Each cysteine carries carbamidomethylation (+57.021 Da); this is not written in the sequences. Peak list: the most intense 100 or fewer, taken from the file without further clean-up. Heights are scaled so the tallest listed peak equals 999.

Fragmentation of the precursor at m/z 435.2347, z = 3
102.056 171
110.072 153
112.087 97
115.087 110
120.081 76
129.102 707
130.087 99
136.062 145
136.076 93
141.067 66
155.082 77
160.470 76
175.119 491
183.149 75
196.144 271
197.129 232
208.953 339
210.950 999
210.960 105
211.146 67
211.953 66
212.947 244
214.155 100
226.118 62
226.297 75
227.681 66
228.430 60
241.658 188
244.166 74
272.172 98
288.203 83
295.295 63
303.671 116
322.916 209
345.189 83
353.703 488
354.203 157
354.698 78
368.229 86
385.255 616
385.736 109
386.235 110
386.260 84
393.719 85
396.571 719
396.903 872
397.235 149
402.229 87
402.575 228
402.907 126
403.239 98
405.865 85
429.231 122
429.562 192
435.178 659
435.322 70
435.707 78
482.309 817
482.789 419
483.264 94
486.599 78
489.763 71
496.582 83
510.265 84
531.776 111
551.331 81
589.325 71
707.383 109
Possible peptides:
* QIKRES[Phospho]PPIR (almost certain)
Calculated mass: 1302.6809 Da; Error: +1.0 ppm; Intensity explained: 31%; Bond coverage: 5 of 9; Protein: Nuclear receptor corepressor 1 (NCOR1, O75376); Residues: 1317-1326; Taxon: Homo sapiens; Neutral mass: 1302.682 Da
What each peak is:
102.056 → E immonium
112.087 → R-NH3 immonium
175.119 → y1
214.155 → a2
241.658 → y4++
288.203 → y2
368.229 → y3-NH3
385.255 → y3
386.260 → y3 isotope
402.575 → precursor-H3PO4+++
402.907 → precursor-H3PO4+++ isotope
403.239 → precursor-H3PO4+++ 2nd isotope
429.231 → precursor-H2O+++
429.562 → precursor-NH3+++
482.309 → y4
482.789 → y8-H3PO4++
531.776 → y8++
551.331 → y5-H3PO4

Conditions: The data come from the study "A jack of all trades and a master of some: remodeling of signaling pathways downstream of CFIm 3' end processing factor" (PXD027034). The sample originates from Homo sapiens. Recorded for this sample: material: cultured cells (cell line). The instrument in this experiment was Q Exactive HF.